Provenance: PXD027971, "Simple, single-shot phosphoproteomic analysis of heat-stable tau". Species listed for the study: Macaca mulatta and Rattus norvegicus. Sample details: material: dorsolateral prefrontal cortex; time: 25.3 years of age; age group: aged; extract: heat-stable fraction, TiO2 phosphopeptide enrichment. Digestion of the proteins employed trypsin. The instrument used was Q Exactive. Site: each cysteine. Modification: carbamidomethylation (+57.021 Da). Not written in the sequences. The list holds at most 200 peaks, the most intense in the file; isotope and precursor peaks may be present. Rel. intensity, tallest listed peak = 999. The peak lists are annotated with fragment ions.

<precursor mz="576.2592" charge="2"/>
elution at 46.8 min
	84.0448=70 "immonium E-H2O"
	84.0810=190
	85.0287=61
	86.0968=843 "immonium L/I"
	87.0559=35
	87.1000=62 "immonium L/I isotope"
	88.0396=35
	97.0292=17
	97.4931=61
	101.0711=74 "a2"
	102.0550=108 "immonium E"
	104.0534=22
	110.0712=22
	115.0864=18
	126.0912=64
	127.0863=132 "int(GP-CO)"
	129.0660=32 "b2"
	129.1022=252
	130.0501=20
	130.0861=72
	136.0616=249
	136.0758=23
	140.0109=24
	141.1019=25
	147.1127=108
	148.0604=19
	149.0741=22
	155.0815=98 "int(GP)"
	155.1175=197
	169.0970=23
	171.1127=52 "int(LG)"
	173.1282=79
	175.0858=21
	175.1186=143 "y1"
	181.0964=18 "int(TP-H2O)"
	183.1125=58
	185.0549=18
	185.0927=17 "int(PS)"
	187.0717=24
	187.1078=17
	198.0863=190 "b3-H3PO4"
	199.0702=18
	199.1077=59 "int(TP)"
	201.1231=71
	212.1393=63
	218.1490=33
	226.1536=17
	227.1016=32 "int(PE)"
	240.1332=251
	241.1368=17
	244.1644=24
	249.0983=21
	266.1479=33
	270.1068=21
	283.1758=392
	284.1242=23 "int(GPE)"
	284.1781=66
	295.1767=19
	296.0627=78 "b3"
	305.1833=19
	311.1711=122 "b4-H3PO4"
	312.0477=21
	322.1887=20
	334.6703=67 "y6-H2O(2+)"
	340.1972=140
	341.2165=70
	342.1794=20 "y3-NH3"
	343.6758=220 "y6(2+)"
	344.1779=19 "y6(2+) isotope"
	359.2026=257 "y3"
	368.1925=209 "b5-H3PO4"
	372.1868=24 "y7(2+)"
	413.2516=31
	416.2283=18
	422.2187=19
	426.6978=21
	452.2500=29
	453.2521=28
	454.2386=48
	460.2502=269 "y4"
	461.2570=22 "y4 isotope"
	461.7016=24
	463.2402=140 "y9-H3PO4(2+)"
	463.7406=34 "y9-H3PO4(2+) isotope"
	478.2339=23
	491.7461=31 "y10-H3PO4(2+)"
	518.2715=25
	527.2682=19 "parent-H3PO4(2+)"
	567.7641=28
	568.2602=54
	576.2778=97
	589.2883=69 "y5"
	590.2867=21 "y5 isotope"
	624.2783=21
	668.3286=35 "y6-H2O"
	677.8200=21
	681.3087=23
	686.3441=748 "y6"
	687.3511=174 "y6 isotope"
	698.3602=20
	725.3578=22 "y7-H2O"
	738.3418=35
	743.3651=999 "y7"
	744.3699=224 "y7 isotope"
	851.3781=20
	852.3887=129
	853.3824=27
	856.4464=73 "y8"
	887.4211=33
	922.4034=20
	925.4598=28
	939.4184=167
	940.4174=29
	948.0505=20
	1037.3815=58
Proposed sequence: AGS(ph)LGPETPSR
Confidence: almost certain
Close rivals: none close
Modifications: phosphorylation on S3; Error: +1.6 ppm; Share of listed intensity explained: 58%; Bond coverage: 8 of 10; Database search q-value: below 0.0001; Precursor neutral mass: 1150.504 Da